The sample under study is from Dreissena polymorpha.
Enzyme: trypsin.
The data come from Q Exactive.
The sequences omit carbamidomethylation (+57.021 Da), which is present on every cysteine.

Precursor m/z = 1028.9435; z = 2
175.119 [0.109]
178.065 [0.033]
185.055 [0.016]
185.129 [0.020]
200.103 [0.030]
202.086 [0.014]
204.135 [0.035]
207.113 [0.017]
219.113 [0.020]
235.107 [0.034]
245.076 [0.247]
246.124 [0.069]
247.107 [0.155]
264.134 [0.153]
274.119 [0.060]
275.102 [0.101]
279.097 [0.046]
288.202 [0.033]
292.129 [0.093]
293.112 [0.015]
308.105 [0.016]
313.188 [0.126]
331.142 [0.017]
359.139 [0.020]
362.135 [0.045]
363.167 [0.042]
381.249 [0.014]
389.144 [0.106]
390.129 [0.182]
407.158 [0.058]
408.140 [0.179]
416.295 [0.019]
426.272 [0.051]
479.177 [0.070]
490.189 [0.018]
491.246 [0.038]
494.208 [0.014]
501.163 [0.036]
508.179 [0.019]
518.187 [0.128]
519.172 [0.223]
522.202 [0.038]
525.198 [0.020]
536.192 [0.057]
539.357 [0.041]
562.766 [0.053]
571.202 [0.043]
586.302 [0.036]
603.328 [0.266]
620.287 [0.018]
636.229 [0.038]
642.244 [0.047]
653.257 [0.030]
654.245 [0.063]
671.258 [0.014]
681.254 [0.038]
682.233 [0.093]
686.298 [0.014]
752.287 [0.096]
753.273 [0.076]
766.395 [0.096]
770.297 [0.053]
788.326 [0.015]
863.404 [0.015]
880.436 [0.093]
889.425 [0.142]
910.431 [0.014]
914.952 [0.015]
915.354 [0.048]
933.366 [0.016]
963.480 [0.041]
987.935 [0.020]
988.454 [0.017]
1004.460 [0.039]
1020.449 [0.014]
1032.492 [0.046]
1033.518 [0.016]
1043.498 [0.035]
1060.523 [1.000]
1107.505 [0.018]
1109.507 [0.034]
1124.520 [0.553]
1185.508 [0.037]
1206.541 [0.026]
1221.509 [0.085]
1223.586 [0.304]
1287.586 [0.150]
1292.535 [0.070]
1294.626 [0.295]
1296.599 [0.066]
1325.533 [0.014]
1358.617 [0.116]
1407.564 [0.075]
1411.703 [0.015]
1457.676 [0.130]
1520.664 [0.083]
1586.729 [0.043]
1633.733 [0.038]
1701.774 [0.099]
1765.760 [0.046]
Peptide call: QYDEYAYPM(+15.99)NYPSMLR
Assignment confidence: confident, 99%
Modifications: oxidation on M9
Intensity explained: 70%
Backbone bonds with an ion: 11 of 15
From protein: Lipoxygenase domain-containing protein (DPMN_013206, A0A9D4S276)
Residues: 492-507
Organism: Dreissena polymorpha
Measured neutral mass: 2055.872 Da
Residues the ladder does not order: Q1-Y2, P8-M9, P12-M14
Peak annotations:
y1: 175.119
y2: 288.202
y5: 603.328
y6: 766.395
y7: 880.436
y9: 1124.520
y9++: 562.766
y10: 1287.586
y11: 1358.617
y14: 1765.760
b2: 292.129
b3: 407.158
b4: 536.192
b6: 770.297
b7: 933.366
y5-NH3: 586.302
y7-NH3: 863.404
y9-CH4SO: 1060.523
y9-NH3: 1107.505
y10-CH4SO: 1223.586
y11-CH4SO: 1294.626
y13-CH4SO: 1586.729
b2-H2O: 274.119
b2-NH3: 275.102
b3-H2O: 389.144
b3-NH3: 390.129
b4-H2O: 518.187
b4-NH3: 519.172
b5-H2O: 681.254
b5-NH3: 682.233
b6-H2O: 752.287
b6-NH3: 753.273
b7-H2O: 915.354
a2: 264.134
internal-YA-CO: 207.113
internal-YA: 235.107
internal-DE: 245.076
internal-YD: 279.097
internal-EY: 293.112
internal-PM(+15.99)N: 359.139
internal-YDE: 408.140
internal-DEYA: 479.177
internal-YPM(+15.99)N: 522.202
internal-YDEY: 571.202